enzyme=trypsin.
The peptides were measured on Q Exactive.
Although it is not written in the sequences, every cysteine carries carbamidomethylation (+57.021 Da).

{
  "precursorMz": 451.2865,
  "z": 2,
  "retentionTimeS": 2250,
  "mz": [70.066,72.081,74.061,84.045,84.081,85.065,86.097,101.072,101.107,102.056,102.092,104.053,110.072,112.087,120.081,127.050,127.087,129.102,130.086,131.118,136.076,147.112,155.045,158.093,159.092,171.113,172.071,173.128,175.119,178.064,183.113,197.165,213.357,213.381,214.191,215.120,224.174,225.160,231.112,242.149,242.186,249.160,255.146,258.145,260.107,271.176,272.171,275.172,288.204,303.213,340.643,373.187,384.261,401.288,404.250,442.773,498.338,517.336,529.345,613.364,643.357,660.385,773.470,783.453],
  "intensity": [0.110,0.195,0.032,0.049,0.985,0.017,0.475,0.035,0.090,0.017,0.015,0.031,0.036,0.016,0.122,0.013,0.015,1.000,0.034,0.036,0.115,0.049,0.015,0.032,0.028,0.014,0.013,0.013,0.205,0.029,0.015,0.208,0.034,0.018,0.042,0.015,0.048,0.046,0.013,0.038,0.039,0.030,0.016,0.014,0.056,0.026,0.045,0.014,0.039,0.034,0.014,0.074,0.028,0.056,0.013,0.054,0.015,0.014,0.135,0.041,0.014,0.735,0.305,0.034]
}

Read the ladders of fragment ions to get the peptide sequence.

Precursor: m/z 451.2865; charge: 2+; neutral mass: 900.558 Da.

y ladder (C-terminus first), start = water + proton (19.018):
y1 175.119: +156.101 = R
y2 288.204: +113.085 = L/I
y3 401.288: +113.084 = L/I
y4 529.345: +128.057 = Q
y5 660.385: +131.040 = M
y6 773.470: +113.085 = L/I
What remains between the final y ion and the whole peptide (MH+)? 128.10 = K

The matching peptide is KIMQLLR; 900.558 Da is its calculated mass. The steps do not tell L from I, so the letters chosen there are not shown by the ladders.

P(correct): 99%
Peak labels: immonium Q-NH3 at 84.045 | immonium K-NH3 at 84.081 | immonium L/I at 86.097 | immonium Q at 101.072 | a1+ at 101.107 | immonium M at 104.053 | immonium R-NH3 at 112.087 | y1-NH3+ at 158.093 | y1+ at 175.119 | a2+ at 214.191 | b2-H2O+ at 224.174 | b2-NH3+ at 225.160 | b2+ at 242.186 | y2-NH3+ at 271.176 | y2+ at 288.204 | int(IMQ) at 373.187 | y3-NH3+ at 384.261 | y3+ at 401.288 | precursor-NH3++ at 442.773 | y4+ at 529.345 | y5-NH3+ at 643.357 | y5+ at 660.385 | y6+ at 773.470